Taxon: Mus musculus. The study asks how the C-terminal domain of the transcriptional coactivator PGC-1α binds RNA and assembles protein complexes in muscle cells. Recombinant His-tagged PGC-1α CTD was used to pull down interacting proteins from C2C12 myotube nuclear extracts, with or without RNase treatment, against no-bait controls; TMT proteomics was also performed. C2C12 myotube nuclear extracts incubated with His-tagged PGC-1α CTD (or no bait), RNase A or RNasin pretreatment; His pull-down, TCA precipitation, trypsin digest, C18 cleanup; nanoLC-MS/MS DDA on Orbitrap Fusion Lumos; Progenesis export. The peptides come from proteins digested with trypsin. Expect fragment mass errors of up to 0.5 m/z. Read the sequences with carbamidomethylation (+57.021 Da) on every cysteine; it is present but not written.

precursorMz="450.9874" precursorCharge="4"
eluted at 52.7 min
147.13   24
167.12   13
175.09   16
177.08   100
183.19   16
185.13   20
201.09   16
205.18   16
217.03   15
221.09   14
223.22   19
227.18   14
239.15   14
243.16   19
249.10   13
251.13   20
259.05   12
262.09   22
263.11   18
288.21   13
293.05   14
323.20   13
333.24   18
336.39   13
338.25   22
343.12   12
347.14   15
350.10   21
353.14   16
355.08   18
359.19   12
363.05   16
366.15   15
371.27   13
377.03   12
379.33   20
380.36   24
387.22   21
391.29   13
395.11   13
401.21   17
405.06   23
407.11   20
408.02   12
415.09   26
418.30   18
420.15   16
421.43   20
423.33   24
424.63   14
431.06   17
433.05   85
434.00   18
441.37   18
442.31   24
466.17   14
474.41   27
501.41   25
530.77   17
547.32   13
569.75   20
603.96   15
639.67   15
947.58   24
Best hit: GFGFGGFAISAGKKEEAK, confident, 99%
PTMs: none | Formula: C83H125N21O24 | Monoisotopic mass: 1799.9206 Da | Mass error: -0.1 ppm | Intensity explained: 20% | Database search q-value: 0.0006 | From protein: ATP-dependent RNA helicase DDX42 (Ddx42, Q810A7) | Residues: 13-30 | Organism: Mus musculus | Precursor neutral mass: 1799.920 Da
Labelled peaks: 147.13 [y1], 177.08 [a2], 205.18 [b2], 262.09 [b3], 347.14 [y3], 466.17 [b5], 474.41 [y9 2+], 530.77 [y10 2+], 947.58 [y9]